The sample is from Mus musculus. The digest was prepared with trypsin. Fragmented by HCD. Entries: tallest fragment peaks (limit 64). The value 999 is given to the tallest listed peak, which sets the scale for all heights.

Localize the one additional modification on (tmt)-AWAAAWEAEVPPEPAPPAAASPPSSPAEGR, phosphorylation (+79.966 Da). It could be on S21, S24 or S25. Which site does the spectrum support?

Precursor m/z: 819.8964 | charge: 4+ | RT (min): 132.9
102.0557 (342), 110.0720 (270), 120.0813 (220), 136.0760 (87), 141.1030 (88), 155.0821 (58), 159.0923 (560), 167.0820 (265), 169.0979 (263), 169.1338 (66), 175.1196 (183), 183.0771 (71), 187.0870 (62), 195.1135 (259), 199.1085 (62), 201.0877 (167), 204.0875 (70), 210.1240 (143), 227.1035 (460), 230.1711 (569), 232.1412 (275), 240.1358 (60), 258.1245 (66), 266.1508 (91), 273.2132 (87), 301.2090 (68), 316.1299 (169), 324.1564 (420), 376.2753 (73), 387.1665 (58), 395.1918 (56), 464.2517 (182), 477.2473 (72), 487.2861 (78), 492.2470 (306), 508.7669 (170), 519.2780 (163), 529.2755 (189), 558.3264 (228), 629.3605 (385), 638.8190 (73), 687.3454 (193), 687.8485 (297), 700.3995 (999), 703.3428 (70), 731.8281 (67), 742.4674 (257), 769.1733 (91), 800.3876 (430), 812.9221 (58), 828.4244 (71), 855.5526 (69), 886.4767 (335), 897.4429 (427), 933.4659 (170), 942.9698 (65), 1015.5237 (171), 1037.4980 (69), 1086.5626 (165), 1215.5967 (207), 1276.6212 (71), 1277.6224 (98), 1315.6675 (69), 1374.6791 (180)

The site turns out to be S21: (tmt)-AWAAAWEAEVPPEPAPPAAAS(ph)PPSSPAEGR. A modification at S21 accounts for y7 at 703.3428, y8 at 800.3876 and y9 at 897.4429, whereas one at S24 does not. When tested against y7 at 703.3428, y8 at 800.3876 and y9 at 897.4429, the placement at S21 holds and the placement at S25 does not.

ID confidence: 99%
Ions assigned:
102.0557 → imm. E
141.1030 → internal PA-28
159.0923 → imm. W
169.0979 → internal PA
175.1196 → y1
183.0771 → internal EA-18
195.1135 → internal PP
199.1085 → internal PE-28
201.0877 → internal EA
227.1035 → internal PE
230.1711 → intact tag
232.1412 → y2
240.1358 → internal PAA
258.1245 → internal WA
266.1508 → internal PAP
273.2132 → a1
301.2090 → b1
316.1299 → internal WE
324.1564 → internal PPE
387.1665 → internal AWE
395.1918 → internal PEPA
487.2861 → b2
492.2470 → internal PPEPA
529.2755 → y5
558.3264 → b3
629.3605 → b4
638.8190 → y14-98^2+
687.3454 → y15-98^2+
687.8485 → y15-98^2+ iso1
700.3995 → b5
703.3428 → y7
800.3876 → y8
886.4767 → b6
897.4429 → y9
1015.5237 → b7
1037.4980 → y11-98
1086.5626 → b8
1215.5967 → b9
1276.6212 → y14-98
1277.6224 → y14-98 iso1